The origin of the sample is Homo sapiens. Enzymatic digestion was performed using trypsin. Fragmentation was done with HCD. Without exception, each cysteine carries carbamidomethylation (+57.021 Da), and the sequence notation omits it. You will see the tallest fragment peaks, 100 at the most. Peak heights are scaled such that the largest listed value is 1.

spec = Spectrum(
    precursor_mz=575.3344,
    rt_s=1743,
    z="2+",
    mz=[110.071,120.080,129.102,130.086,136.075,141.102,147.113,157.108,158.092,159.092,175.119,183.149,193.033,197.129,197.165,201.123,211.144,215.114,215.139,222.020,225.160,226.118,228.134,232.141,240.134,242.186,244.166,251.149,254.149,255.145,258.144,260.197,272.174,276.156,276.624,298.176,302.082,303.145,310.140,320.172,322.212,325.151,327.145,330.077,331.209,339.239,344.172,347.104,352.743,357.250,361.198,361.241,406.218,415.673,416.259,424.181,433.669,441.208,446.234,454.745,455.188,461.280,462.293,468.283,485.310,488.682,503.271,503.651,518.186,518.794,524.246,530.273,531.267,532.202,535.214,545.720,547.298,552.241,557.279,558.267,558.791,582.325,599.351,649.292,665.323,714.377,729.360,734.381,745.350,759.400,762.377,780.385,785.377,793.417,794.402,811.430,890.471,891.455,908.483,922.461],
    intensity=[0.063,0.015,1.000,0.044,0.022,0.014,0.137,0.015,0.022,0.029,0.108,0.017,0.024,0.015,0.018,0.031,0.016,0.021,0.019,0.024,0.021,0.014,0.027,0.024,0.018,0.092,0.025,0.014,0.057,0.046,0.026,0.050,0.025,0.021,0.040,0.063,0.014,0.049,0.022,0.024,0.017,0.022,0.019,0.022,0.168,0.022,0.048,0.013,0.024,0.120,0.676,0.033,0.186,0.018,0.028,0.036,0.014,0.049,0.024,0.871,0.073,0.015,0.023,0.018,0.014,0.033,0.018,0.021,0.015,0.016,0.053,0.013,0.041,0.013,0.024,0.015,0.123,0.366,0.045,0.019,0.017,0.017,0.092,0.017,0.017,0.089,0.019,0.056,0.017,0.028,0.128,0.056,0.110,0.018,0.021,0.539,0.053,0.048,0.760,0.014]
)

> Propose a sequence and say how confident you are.
* LKPPDNQPLK [0.99]

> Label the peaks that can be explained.
147.113: y1 +K
260.197: y2 +L
357.250: y3 +P
485.310: y4 +Q
599.351: y5 +N
714.377: y6 +D
811.430: y7 +P
406.218: y7^2+
908.483: y8 +P
454.745: y8^2+
518.794: y9^2+ +K
242.186: b2 +LK
339.239: b3 +P
793.417: b7
890.471: b8 +P
129.102: y1-H2O
130.086: y1-NH3
468.283: y4-NH3
582.325: y5-NH3
794.402: y7-NH3
891.455: y8-NH3
446.234: y8-NH3^2+
225.160: b2-NH3
322.212: b3-NH3
183.149: int(PL-CO)
211.144: int(PL)
226.118: int(QP)
310.140: int(PPD)
424.181: int(PPDN)
455.188: int(PDNQ)
552.241: int(PPDNQ)
649.292: int(PPDNQP)
665.323: int(PDNQPL)

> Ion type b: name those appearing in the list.
b2, b3, b7 and b8.